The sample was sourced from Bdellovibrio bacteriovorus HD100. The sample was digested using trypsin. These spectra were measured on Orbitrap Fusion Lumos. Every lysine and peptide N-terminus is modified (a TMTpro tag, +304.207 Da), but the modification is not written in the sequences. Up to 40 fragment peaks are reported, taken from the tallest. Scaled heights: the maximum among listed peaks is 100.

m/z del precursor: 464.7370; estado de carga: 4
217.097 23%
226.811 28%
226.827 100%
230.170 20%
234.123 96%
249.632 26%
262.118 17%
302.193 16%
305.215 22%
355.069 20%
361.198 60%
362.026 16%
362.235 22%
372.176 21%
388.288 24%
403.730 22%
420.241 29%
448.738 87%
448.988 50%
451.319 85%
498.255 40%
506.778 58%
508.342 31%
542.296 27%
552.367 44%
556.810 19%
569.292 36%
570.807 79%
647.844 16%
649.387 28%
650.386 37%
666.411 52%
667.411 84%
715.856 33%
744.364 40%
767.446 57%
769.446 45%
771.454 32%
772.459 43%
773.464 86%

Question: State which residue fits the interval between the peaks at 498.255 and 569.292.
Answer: The gap amounts to 71.037; the matching residue is alanine (A) at residue mass 71.037.

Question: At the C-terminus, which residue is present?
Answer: Arginine, written R.

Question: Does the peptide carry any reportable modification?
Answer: Yes, namely oxidation on M10.

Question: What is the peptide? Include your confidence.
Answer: GPNRPGEAGM[Oxidation]AHWR
Match probability: 99%

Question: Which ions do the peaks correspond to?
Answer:
ion	m/z
y2	361.198
y3	498.255
y3²⁺	249.632
y4	569.292
b1	362.235
b7²⁺	506.778
b8²⁺	542.296
b9²⁺	570.807
precursor-CH4SO⁴⁺	448.738
intact tag	305.215
precursor-CH4SO⁴⁺+i	448.988

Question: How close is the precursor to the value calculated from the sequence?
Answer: Theoretical m/z 464.7381; mass error -2.3 ppm.

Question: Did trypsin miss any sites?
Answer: The peptide contains none.

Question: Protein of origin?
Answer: Probable potassium transport system protein Kup (kup, Q6MLL0), residues 622 to 635.

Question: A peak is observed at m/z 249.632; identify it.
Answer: m/z 249.632 = y3²⁺; the last 3 residues (HWR), charge 2+.